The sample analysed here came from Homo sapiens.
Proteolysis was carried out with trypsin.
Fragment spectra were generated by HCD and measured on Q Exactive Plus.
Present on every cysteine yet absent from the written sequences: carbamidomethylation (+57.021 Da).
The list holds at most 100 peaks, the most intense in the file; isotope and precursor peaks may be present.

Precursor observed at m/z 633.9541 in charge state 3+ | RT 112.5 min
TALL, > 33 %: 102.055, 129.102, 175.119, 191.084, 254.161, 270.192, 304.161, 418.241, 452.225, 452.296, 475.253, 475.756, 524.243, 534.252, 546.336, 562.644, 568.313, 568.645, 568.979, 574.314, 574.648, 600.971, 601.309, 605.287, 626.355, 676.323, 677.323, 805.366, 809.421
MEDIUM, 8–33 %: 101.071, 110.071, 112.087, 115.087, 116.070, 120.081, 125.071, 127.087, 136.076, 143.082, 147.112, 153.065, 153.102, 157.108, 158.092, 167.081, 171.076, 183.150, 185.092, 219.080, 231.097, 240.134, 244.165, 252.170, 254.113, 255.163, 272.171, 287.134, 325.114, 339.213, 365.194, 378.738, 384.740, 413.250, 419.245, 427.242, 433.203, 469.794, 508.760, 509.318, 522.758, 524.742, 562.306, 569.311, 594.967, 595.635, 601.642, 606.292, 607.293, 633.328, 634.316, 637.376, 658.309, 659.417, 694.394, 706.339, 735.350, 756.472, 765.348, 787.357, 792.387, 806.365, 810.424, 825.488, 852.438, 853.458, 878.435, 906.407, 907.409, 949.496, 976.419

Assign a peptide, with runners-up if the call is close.
RLS[Phospho]LGQGDSTEAATEER, very strong, 99%

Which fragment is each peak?
y6 at 676.323 | y1 at 175.119 | y5 at 605.287 | b2 at 270.192 | y7 at 805.366 | y4 at 534.252 | Imm-E at 102.055 | y2 at 304.161 | y6 isotope at 677.323 | b4-H3PO4 at 452.296 | b8-H3PO4 at 809.421 | b2-NH3++ at 127.087 | b8 at 907.409 | y1-NH3 at 158.092 | b5-H3PO4 at 509.318 | y3 at 433.203 | b6 at 735.350 | y8 at 906.407 | y5 isotope at 606.292 | y1-H2O at 157.108 | y6-H2O at 658.309 | b6-H3PO4 at 637.376 | b3-H3PO4 at 339.213 | y7 isotope at 806.365 | b7-H3PO4 at 694.394 | b9-H2O at 976.419 | y7-H2O at 787.357 | Imm-R-NH3 at 112.087 | Imm-Q at 101.071 | b8-H3PO4 isotope at 810.424 | y2-NH3 at 287.134

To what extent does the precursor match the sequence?
With a calculated m/z of 633.9530, the error comes to +1.8 ppm.

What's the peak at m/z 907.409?
Assignment for m/z 907.409: b8, i.e. the first 8 residues (RLSLGQGD), charge 1+.

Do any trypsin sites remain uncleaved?
It contains 1, located after R1.